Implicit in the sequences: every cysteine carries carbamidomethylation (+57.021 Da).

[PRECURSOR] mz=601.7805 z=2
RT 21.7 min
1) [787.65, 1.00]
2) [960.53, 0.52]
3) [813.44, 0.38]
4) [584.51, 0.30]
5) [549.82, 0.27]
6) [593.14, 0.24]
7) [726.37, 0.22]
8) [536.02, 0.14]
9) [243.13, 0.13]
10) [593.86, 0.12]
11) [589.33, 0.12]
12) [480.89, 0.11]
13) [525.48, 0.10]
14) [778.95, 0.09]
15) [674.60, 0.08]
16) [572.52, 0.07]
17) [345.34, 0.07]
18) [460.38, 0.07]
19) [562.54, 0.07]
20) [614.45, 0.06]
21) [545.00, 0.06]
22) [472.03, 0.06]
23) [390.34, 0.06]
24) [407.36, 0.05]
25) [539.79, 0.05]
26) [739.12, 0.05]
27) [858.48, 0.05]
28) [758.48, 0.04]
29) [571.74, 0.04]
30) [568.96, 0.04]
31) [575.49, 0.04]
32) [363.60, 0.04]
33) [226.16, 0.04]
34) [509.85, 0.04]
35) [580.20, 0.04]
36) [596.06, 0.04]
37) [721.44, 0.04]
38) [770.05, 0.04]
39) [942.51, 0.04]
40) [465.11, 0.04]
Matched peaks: y3 +VAR at 345.34; y5 +ED at 589.33; y6 +H at 726.37; y7 +S at 813.44; y7++ at 407.36; y8 +F at 960.53; y8++ at 480.89; y9++ +Q at 545.00; b2 +NQ at 243.13; b3 +F at 390.34; b5 +SH at 614.45; b7 +ED at 858.48; y8-H2O at 942.51; y9-H2O++ at 536.02; b2-NH3 at 226.16; prec-H2O++ at 593.14
Ranking:
1) NQFSHEDVAR (confidence 99%)
Share of listed intensity explained: 45%

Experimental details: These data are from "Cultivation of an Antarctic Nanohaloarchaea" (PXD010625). Sample details: run type: fraction series; organism: Candidatus Nanohaloarchaeum antarcticus with Halorubrum lacusprofundi (enrichment co-culture); material: cells (whole cell protein extract); extract: SDS-PAGE gel slice, in-gel trypsin digest; fraction: gel slice 95-175 kDa. Protein cleavage by trypsin. Instrument: Orbitrap Fusion Lumos. MS2 resolution: low (0.5 m/z tolerance).